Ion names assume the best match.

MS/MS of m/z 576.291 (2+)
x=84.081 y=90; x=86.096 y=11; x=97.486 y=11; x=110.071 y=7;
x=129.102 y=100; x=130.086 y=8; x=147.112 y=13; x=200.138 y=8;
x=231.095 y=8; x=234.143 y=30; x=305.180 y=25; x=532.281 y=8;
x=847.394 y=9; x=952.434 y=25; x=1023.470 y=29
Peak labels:
84.08 → immonium K-NH3
129.10 → y1-H2O
130.09 → y1-NH3
147.11 → y1
200.14 → b2
234.14 → y2
305.18 → y3
847.39 → b8
952.43 → y9
1023.47 → y10
Leading candidate: KANESMSVASK 99%
Mods: none; Monoisotopic mass: 1150.5652 Da; Protein match: Mitochondrial phosphate carrier protein 2 (PIC2, P40035); Location: 244-254; Order not fixed by the main ion series: N3-V8

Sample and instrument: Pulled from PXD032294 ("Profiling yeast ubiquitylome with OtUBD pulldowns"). Sample: Saccharomyces cerevisiae. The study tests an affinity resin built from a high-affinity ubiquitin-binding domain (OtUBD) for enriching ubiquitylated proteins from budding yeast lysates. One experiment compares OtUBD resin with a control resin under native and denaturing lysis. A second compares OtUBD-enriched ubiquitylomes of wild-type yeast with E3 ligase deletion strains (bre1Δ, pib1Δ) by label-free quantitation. The sample: material: whole cell lysate, affinity pulldown eluate; medium: YPD; time: mid-exponential phase. Proteolysis was carried out with trypsin. The instrument in this experiment was Q Exactive.